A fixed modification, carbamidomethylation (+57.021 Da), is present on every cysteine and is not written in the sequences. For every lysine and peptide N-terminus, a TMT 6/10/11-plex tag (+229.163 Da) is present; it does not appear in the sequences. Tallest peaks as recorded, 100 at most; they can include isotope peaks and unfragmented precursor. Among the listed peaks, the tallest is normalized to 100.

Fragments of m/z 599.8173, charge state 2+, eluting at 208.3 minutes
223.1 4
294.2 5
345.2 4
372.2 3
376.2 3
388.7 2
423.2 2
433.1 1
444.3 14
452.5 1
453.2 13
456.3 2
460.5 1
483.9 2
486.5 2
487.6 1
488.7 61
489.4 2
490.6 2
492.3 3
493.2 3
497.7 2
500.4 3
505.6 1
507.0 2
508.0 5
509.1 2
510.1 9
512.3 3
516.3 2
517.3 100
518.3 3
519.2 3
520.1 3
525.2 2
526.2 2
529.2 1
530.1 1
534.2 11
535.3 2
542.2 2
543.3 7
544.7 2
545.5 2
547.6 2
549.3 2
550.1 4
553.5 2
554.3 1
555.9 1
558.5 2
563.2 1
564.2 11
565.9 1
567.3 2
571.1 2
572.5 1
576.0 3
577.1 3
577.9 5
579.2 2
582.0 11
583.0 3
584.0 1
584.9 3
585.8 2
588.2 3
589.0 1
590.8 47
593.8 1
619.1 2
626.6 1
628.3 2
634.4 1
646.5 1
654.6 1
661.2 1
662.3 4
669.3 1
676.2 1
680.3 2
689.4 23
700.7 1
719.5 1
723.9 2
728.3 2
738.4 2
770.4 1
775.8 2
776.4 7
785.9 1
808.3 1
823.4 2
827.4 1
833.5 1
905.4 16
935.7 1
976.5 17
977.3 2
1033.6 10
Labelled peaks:
223.1,y2
294.2,y3
423.2,y4
510.1,y5
372.2,b2
519.2,b3
689.4,b5
776.4,b6
905.4,b7
976.5,b8
1033.6,b9
492.3,y5-H2O
662.3,y7-H2O
590.8,prec-H2O++
Putative peptide: AAFGLSEAGF
Certainty: 99%
Modifications: only the fixed ones
Elemental formula: C53[13C]4H84N11[15N]O16
Calculated monoisotopic mass: 1197.6233 Da
Precursor mass error: -2.7 ppm
Share of listed intensity explained: 29%
Backbone bonds with an ion: 7 of 9
Species: Rattus norvegicus
Measured neutral mass: 1197.620 Da
Peptide ends: one end was not made by the enzyme
Residues the ladder does not order: A1-A2, G4-L5

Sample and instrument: Sample source (organism): Rattus norvegicus. Liver homogenised, or plasma depleted of six abundant proteins; SDS denaturation, TCEP/iodoacetamide, acetone precipitation, trypsin/LysC digest, TMT labelling, high-pH reversed-phase fractionation into 8 fractions; nanoLC C18 75 cm, Orbitrap Fusion Lumos SPS-MS3. Enzymatic digestion was performed using trypsin. The fragmentation method was CID, and the measurements were made on Orbitrap Fusion Lumos. The fragment scans are low resolution (about ±0.5 m/z).